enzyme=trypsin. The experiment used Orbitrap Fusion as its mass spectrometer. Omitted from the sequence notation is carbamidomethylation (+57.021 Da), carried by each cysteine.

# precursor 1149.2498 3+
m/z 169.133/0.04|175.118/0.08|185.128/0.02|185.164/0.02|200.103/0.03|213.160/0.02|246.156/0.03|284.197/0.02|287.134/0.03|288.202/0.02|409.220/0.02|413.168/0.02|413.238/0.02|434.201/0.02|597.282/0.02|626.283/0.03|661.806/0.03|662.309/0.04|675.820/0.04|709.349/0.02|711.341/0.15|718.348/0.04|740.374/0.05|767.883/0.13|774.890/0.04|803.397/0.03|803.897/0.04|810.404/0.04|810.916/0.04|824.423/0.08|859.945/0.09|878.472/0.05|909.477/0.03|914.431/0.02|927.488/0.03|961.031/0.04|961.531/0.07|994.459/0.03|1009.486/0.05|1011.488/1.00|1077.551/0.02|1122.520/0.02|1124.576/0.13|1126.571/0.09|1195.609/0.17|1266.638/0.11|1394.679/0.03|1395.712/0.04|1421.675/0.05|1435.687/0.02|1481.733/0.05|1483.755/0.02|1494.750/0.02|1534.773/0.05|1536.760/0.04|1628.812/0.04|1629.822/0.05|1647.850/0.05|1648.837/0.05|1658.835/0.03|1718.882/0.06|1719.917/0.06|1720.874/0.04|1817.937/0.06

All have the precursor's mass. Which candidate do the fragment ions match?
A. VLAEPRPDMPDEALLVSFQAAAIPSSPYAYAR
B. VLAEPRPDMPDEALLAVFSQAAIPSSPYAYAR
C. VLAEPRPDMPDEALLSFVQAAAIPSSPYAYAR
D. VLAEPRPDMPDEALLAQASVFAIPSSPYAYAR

It's B: VLAEPRPDMPDEALLAVFSQAAIPSSPYAYAR. In terms of matched b and y ions, the counts are 21 for A, 27 for B, 21 for C and 23 for D.

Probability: 99%
Ions assigned: [(175.118, "y1"), (185.128, "LA internal"), (185.164, "a2"), (200.103, "QA internal"), (213.160, "b2"), (246.156, "y2"), (284.197, "b3"), (287.134, "SQA internal"), (409.220, "y3"), (413.168, "PDEA internal"), (413.238, "b4"), (434.201, "FSQA internal"), (597.282, "PRPDM internal"), (675.820, "b12^2"), (711.341, "b13^2"), (740.374, "y6"), (767.883, "b14^2"), (824.423, "b15^2"), (859.945, "b16^2"), (878.472, "b8"), (909.477, "b17^2"), (914.431, "y8"), (994.459, "y9-17"), (1011.488, "y9"), (1124.576, "y10"), (1195.609, "y11"), (1266.638, "y12"), (1421.675, "b13"), (1481.733, "y14"), (1483.755, "b28^2"), (1534.773, "b14"), (1628.812, "y15"), (1629.822, "b15-18"), (1647.850, "b15"), (1718.882, "b16"), (1817.937, "b17")]